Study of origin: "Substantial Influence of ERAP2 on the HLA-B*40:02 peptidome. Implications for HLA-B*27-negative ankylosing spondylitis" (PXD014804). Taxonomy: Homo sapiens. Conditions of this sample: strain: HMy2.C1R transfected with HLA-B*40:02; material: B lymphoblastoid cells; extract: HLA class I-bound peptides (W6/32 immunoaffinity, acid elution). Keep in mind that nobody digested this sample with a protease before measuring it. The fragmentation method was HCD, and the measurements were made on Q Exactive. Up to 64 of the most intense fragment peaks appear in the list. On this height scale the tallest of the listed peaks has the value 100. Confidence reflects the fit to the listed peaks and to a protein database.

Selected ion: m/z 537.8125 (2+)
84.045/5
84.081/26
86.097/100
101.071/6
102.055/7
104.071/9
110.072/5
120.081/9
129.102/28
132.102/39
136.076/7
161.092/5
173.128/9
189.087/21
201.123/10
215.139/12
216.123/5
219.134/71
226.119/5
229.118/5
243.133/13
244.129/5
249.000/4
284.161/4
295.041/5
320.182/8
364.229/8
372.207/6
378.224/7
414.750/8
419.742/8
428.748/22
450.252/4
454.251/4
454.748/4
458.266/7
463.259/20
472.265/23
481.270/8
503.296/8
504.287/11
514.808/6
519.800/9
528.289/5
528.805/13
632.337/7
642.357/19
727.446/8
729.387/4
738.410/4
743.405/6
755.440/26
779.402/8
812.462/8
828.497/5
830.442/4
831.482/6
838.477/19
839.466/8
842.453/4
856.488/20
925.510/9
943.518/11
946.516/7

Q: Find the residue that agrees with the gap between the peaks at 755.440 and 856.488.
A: Observed 101.048, residue mass 101.048, matched to threonine (T).

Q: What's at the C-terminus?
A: Leucine or isoleucine (L/I).

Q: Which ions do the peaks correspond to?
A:
132.102 y1+ +L
219.134 y2+ +S
320.182 y3+ +T
946.516 y8+
244.129 b2+ +KD
642.357 b5+ +RIE
755.440 b6+ +I
378.224 b6++
856.488 b7+ +T
428.748 b7++
943.518 b8+ +S
472.265 b8++
201.123 y2-H2O+
226.119 b2-H2O+
738.410 b6-NH3+
838.477 b7-H2O+
839.466 b7-NH3+
419.742 b7-H2O++
925.510 b8-H2O+
463.259 b8-H2O++
727.446 a6+
828.497 a7+
528.805 parent-H2O++
161.092 internal TS-CO
189.087 internal TS
215.139 internal IT
243.133 internal IE
84.045 Imm-E-H2O
84.081 Imm-K-NH3
86.097 Imm-L/I
102.055 Imm-E

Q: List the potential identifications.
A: KDRIEITSL
Match probability: 0.99
Other contenders: -

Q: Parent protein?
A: Nucleoporin Nup43 (NUP43, Q8NFH3), residues 337 to 345.

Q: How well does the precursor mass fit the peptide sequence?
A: The calculated m/z equals 537.8113; accordingly, the error equals +2.2 ppm.

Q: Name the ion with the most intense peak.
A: The ion at m/z 86.097 is Imm-L/I, corresponding to the immonium ion of leucine or isoleucine.

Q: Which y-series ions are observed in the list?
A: y1, y2, y3 and y8.